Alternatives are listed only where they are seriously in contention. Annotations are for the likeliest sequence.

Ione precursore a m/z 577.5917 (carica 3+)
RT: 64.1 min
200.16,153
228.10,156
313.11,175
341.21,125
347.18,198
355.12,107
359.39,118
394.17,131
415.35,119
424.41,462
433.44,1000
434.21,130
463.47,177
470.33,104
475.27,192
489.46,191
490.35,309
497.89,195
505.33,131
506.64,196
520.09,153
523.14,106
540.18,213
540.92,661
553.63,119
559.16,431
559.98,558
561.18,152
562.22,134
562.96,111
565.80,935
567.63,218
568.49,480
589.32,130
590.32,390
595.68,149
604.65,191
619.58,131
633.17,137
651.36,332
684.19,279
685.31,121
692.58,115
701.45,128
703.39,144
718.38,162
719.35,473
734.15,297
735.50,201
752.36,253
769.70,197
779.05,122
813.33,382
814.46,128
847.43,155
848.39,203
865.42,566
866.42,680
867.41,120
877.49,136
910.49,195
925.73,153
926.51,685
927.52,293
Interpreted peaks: 347.18 = y3 | 475.27 = y4 | 590.32 = y5 | 719.35 = y6 | 866.42 = y7 | 490.35 = y8(2+) | 540.92 = y9(2+) | 651.36 = b6 | 752.36 = b7 | 865.42 = b8 | 433.44 = b8(2+) | 847.43 = b8-18 | 424.41 = b8-18(2+) | 497.89 = b9-18(2+) | 779.05 = y13(2+) or b14(2+) | 867.41 = y7 M+1
Shortlist: {"SSNSFQTLFEN[Deamidated]QN[Deamidated]GR": "fairly confident, 90%", "SSNSFQTLFENQ[Deamidated]N[Deamidated]GR": "doubtful, 5%"}
Localization is not certain.
Elemental formula: C72H107N21O29; Error: -0.6 ppm; Share of listed intensity explained: 37%; Order not fixed by the main ion series: S1-Q6, N13-R15

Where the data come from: The digesting enzyme was trypsin. Mass spectrometer: LTQ Orbitrap Velos. Fragmentation method: CID. MS2 resolution: low (0.5 m/z tolerance).